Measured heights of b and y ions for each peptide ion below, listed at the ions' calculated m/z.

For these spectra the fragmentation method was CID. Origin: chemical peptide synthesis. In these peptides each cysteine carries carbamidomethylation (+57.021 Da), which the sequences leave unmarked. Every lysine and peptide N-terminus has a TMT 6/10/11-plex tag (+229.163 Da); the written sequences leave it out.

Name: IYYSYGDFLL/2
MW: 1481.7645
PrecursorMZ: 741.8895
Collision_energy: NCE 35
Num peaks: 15
245.186 12 y2
343.254 19 b1
392.254 6 y3
506.318 31 b2
507.281 6 y4
564.303 12 y5
669.381 75 b3
727.366 37 y6
756.413 31 b4
814.398 19 y7
919.476 31 b5
977.461 12 y8
1091.525 50 b7
1140.525 6 y9
1238.593 100 b8

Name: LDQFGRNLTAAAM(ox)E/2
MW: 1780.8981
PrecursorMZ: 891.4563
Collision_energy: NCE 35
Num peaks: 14
458.281 70 b2
587.333 10 b8^2
637.856 20 b9^2
673.375 30 b10^2
708.893 70 b11^2
733.408 10 b4
744.412 100 b12^2
817.930 50 b13^2
946.531 10 b6
1173.658 10 b8
1324.631 30 y12
1345.743 10 b10
1416.780 10 b11
1487.817 10 b12

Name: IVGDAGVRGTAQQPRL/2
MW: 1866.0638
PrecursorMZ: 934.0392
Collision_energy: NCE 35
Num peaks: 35
343.254 10 b1
385.256 6 y3
435.743 1 y8^2
442.323 9 b2
499.344 4 b3
513.314 2 y4
513.794 1 y9^2
591.839 2 y11^2
613.856 5 b11^2
614.371 83 b4
627.357 100 y12^2
641.373 3 y5
677.886 2 b12^2
684.871 5 y13^2
685.408 8 b5
712.410 6 y6
713.381 5 y14^2
741.915 14 b13^2
742.430 8 b6
762.916 4 y15^2
790.441 6 b14^2
813.458 8 y7
841.498 12 b7
868.492 52 b15^2
870.479 56 y8
997.599 11 b8
1026.580 2 y9
1054.621 1 b9
1125.649 1 y10
1155.668 2 b10
1182.670 2 y11
1226.705 2 b11
1253.707 45 y12
1354.764 4 b12
1482.823 9 b13

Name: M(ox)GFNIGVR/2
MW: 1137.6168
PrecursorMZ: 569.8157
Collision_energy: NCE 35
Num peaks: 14
175.119 48 y1
274.187 6 y2
331.209 21 y3
377.206 39 b1
434.227 21 b2
444.293 15 y4
558.336 15 y5
581.295 9 b3
695.338 36 b4
705.404 18 y6
762.426 94 y7
808.422 48 b5
865.444 61 b6
964.512 100 b7

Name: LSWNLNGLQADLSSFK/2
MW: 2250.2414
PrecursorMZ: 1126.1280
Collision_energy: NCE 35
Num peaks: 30
343.254 6 b1
376.276 14 y1
430.286 10 b2
523.344 14 y2
610.376 20 y3
616.366 11 b3
697.408 29 y4
730.409 45 b4
810.492 100 y5
843.493 32 b5
911.488 1 y14^2
925.519 30 y6
957.536 36 b6
996.556 41 y7
1014.557 31 b7
1127.641 6 b8
1237.699 11 y9
1255.700 29 b9
1294.720 37 y10
1326.737 14 b10
1408.763 37 y11
1441.764 64 b11
1521.847 17 y12
1554.848 12 b12
1635.890 16 y13
1641.880 8 b13
1728.912 3 b14
1821.970 6 y14
1875.980 4 b15
1909.002 12 y15

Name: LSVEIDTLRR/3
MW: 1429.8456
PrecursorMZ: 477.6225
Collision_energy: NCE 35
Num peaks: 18
175.119 11 y1
222.656 1 y3^2
273.180 100 y4^2
331.220 6 y2
343.254 4 b1
387.235 83 y6^2
430.286 8 b2
444.304 3 y3
501.291 3 y8^2
529.355 21 b3
545.352 15 y4
628.874 56 b9^2
658.397 59 b4
660.379 6 y5
771.481 4 b5
886.508 32 b6
987.556 1 b7
1100.640 1 b8

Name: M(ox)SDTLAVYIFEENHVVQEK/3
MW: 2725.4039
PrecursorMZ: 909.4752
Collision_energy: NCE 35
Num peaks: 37
376.276 45 y1
377.206 10 b1
484.790 15 y6^2
505.318 25 y2
541.811 15 y7^2
579.265 10 b3
606.333 10 y8^2
633.377 40 y3
670.854 10 y9^2
680.312 15 b4
732.445 100 y4
744.388 20 y10^2
793.396 15 b5
800.930 25 y11^2
831.514 70 y5
864.433 35 b6
882.462 65 y12^2
931.996 10 y13^2
948.456 45 b14^2
963.502 30 b7
967.515 15 y14^2
968.573 30 y6
997.990 45 b15^2
1047.524 25 b16^2
1074.581 20 y16^2
1082.616 15 y7
1111.554 10 b17^2
1126.565 15 b8
1132.094 15 y17^2
1176.075 25 b18^2
1211.658 15 y8
1239.649 20 b9
1340.701 5 y9
1386.718 5 b10
1487.769 10 y10
1644.803 15 b12
1758.846 5 b13

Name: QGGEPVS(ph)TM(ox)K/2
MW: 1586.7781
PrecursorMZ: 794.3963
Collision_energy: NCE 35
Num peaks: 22
358.229 16 b1
376.276 24 y1
415.250 10 b2
445.716 3 y5^2
472.272 13 b3
494.243 6 y6^2
523.311 15 y2
558.764 5 y7^2
587.275 6 y8^2
601.314 100 b4
615.786 9 y9^2
624.359 43 y3
698.367 18 b5
797.435 3 b6
890.426 13 y5
964.434 3 b7
987.478 37 y6
1065.482 1 b8
1116.521 6 y7
1173.542 1 y8
1212.517 9 b9
1230.564 7 y9

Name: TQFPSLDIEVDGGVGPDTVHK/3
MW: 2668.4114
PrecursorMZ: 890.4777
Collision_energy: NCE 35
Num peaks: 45
257.171 5 y2^2
306.705 2 y3^2
331.218 5 b1
357.229 12 y4^2
376.276 41 y1
414.742 7 y5^2
459.276 16 b2
463.269 26 y6^2
491.780 40 y7^2
513.335 80 y2
541.314 13 y8^2
569.825 6 y9^2
598.335 78 y10^2
606.345 57 b3
612.403 18 y3
655.849 15 y11^2
703.398 3 b4
705.383 15 y12^2
713.451 22 y4
769.904 5 y13^2
790.430 8 b5
826.446 15 y14^2
828.478 8 y5
903.514 16 b6
925.530 48 y6
940.502 1 y16^2
982.552 94 y7
984.018 100 y17^2
1018.541 46 b7
1032.544 16 y18^2
1081.620 10 y8
1131.625 18 b8
1138.642 9 y9
1170.108 1 y20^2
1195.663 14 y10
1260.667 18 b9
1310.690 15 y11
1359.736 6 b10
1409.759 3 y12
1474.763 13 b11
1531.784 2 b12
1538.801 2 y13
1588.806 4 b13
1687.874 8 b14
1744.896 2 b15